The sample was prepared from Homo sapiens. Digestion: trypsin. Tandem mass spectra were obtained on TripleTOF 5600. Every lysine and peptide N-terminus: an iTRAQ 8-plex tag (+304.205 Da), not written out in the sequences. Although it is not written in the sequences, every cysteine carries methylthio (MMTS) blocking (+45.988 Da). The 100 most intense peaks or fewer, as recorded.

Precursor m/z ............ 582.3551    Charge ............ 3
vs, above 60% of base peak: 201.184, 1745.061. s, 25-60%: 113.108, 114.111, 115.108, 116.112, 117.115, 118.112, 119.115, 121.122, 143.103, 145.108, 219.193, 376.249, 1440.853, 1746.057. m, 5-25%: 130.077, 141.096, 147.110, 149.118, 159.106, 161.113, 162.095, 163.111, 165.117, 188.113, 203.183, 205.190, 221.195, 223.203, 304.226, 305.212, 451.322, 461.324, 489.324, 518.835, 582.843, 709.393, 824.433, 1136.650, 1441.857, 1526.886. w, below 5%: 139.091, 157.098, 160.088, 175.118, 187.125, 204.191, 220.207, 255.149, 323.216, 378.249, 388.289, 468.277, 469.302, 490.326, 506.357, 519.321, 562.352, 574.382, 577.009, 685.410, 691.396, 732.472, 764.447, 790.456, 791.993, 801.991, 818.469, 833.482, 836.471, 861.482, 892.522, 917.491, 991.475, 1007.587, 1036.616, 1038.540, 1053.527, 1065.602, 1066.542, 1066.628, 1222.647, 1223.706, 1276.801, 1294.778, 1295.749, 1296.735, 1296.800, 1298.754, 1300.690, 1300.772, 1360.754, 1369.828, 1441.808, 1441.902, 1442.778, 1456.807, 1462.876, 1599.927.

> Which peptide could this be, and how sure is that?
ALKDEEK (0.90)

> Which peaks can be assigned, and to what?
1745.061 prec, 114.111 reporter ion, 121.122 reporter ion, 117.115 reporter ion, 113.108 reporter ion, 376.249 b1, 116.112 reporter ion, 119.115 reporter ion, 115.108 reporter ion, 1746.057 prec iso1, 118.112 reporter ion, 305.212 intact tag, 518.835 b4 2+, 489.324 b2, 461.324 b3 2+, 824.433 y4, 451.322 y1, 709.393 y3, 691.396 y3-H2O, 562.352 y2-H2O, 685.410 y6 2+, 490.326 b2 iso1, 1369.828 y6

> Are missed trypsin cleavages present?
The chain stayed uncut after K3, which makes 1.

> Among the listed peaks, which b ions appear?
b1, b2, b3 and b4.